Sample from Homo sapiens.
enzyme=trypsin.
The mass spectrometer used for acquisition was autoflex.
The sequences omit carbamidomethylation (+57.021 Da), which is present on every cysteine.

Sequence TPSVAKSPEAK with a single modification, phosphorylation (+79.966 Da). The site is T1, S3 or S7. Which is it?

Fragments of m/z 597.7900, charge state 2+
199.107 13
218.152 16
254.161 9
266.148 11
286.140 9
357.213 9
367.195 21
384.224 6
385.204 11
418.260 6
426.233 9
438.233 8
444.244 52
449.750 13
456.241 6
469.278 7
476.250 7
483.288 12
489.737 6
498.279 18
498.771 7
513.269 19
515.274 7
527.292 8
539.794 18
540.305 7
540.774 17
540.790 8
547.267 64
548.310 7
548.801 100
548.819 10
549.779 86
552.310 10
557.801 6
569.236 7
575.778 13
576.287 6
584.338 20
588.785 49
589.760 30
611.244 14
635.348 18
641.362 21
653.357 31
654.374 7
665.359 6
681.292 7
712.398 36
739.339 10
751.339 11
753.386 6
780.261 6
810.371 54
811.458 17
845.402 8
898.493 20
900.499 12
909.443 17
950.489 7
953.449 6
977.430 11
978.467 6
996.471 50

It sits on S7: TPSVAKS(ph)PEAK. Localization to S7 is in line with b6 at 584.338, y7 at 810.371 and y8 at 909.443; localization to S3 is not. Judged by y10(2+) at 547.267, y7 at 810.371 and y9 at 996.471, the fit is to S7 and not to T1.

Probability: 99%
Peak annotations: 199.11 [b2], 218.15 [y2], 286.14 [b3], 357.21 [a4], 367.20 [b4-H2O], 385.20 [b4], 426.23 [y4-H2O], 438.23 [b5-H2O], 444.24 [y4], 449.75 [y9-H3PO4(2+)], 456.24 [b5], 483.29 [int(PSVAK)], 489.74 [y9-H2O(2+)], 498.28 [y10-H3PO4(2+)], 513.27 [y5-H3PO4], 547.27 [y10(2+)], 548.80 [precursor-H3PO4(2+)], 584.34 [b6], 588.79 [precursor-H2O(2+)], 611.24 [y5], 641.36 [y6-H3PO4], 653.36 [b7-H3PO4], 712.40 [y7-H3PO4], 739.34 [y6], 751.34 [b7], 810.37 [y7], 811.46 [y8-H3PO4], 898.49 [y9-H3PO4], 909.44 [y8], 950.49 [b10-H3PO4], 977.43 [b9], 978.47 [y9-H2O], 996.47 [y9]